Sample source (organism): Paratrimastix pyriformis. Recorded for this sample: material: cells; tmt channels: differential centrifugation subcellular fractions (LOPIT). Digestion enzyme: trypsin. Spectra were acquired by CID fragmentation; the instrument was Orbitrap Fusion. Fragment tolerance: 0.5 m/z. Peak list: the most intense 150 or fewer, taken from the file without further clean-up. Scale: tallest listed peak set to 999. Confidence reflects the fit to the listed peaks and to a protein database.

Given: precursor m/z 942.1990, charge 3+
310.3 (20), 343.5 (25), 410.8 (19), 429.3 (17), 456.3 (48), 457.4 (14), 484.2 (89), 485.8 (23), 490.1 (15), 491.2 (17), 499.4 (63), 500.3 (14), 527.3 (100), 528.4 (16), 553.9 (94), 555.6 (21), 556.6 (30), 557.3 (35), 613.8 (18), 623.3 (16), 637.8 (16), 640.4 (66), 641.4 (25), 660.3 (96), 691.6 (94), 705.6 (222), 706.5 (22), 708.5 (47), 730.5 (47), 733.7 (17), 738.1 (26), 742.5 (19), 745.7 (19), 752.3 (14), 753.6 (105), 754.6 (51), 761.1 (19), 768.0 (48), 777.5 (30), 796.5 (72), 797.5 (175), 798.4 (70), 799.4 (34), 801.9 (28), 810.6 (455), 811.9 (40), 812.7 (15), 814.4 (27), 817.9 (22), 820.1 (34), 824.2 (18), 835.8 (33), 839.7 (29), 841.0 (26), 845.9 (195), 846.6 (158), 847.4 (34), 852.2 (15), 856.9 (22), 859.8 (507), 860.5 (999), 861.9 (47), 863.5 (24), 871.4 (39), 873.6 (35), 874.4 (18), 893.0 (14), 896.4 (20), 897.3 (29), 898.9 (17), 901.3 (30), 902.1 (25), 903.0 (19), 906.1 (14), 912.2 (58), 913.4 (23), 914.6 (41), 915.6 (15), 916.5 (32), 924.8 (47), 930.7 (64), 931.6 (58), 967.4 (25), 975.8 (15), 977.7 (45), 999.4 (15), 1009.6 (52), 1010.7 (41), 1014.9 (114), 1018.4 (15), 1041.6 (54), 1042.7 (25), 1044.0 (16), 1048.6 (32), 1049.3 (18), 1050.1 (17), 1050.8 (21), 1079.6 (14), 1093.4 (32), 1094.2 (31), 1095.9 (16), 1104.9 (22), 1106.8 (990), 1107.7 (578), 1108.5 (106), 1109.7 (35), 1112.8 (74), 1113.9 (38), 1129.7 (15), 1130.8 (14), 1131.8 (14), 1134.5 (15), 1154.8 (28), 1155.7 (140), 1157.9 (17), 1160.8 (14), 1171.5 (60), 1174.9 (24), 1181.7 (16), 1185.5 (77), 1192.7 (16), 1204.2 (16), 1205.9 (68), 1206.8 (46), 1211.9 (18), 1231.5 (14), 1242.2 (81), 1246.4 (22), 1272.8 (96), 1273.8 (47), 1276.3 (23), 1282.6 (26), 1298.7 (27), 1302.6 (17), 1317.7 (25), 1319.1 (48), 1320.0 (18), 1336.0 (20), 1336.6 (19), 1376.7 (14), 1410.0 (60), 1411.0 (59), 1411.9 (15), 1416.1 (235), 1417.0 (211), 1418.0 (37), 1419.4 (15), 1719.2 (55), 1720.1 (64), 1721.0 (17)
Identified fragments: 484.2: y4, 797.5: y7 +ALE, 1009.6: y9 +PD, 553.9: y10++ +P, 660.3: y12++ +LV, 1416.1: y13 +P, 691.6: y18+++, 1093.4: y19++ +L, 343.5: b1 +(+229.16)-L, 456.3: b2 +L, 527.3: b3 +A, 640.4: b4 +I, 753.6: b5 +L, 1041.6: b7 +C(+57.02)Q, 1112.8: b8 +A, 1272.8: b9 +C(+57.02), 1410.0: b10 +H, 705.6: b10++, 810.6: b12++ +PL, 1719.2: b13 +V, 859.8: b13++, 1014.9: b16++ +PPD, 499.4: a3, 1106.8: y10 or b18++, 457.4: b2 isotope, 528.4: b3 isotope, 641.4: b4 isotope, 754.6: b5 isotope, 798.4: y7 isotope, 1010.7: y9 isotope, 1042.7: b7 isotope, 1113.9: b8 isotope, 1273.8: b9 isotope, 1411.0: b10 isotope, 1417.0: y13 isotope, 1720.1: b13 isotope
ID: (+229.16)-LLAILC(+57.02)QAC(+57.02)HPLVPPDALEPVLR (99%)
Modifications: a TMT 6/10/11-plex tag on the N-terminus, carbamidomethylation on C6 and carbamidomethylation on C9
Elemental formula: C125[13C]4H215N32[15N]O33S2
Calculated monoisotopic mass: 2823.5706 Da
Error: +1.6 ppm
Taxon: Paratrimastix pyriformis
Measured neutral mass: 2823.575 Da
Order not fixed by the main ion series: C6-Q7, P15-D16, A17-E19, P20-R23